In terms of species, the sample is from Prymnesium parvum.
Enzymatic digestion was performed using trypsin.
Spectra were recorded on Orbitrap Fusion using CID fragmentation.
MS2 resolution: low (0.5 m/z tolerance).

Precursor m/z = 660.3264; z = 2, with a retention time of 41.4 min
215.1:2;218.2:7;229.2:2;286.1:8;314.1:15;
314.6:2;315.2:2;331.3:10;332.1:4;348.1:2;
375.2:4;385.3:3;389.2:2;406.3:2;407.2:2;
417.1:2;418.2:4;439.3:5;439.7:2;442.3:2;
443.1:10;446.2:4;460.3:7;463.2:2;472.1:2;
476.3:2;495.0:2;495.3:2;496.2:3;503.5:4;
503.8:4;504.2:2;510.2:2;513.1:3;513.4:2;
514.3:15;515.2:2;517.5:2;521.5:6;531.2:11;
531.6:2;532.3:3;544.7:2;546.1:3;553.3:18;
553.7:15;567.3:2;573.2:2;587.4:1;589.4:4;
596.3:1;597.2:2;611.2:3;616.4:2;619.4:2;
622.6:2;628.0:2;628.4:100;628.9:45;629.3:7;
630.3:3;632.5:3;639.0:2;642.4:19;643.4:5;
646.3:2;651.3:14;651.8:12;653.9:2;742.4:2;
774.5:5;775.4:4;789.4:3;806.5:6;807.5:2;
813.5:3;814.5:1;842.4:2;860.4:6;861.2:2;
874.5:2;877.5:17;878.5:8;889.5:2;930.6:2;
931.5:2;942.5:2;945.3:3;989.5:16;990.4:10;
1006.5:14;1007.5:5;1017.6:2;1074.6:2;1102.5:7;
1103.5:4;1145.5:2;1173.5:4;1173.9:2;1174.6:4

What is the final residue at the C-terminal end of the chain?
Lysine, K.

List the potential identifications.
[Acetyl]-GDVEAM[Oxidation]KAEIAK, secure, 99%

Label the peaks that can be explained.
642.4 (y6-NH3) | 553.3 (y10^2+) | 877.5 (y8) | 989.5 (b9) | 314.1 (b3) | 514.3 (b5) | 651.3 (prec-H2O^2+) | 1006.5 (y9) | 531.2 (y5) | 331.3 (y3) | 990.4 (b9 M+1) | 443.1 (b4) | 878.5 (y8 M+1) | 286.1 (a3) | 460.3 (y4) | 218.2 (y2) | 1102.5 (b10) | 860.4 (b8) | 806.5 (y7) | 439.3 (y8^2+) | 1007.5 (y9 M+1) | 503.8 (y9^2+) | 1103.5 (b10 M+1) | 1173.5 (b11) | 496.2 (b5-H2O) | 515.2 (b5 M+1) | 442.3 (y4-H2O) | 861.2 (b8 M+1) | 807.5 (y7 M+1)

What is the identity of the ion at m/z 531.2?
m/z 531.2, ion y5, the last 5 residues (AEIAK), charge 1+.

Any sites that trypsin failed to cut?
Missed after K7; count 1.

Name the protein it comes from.
Guanine nucleotide-binding protein subunit beta (AB1Y20_002127, A0AB34J882), residues 2 to 13.

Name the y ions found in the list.
y2, y3, y4, y5, y7, y8, y9 and y10.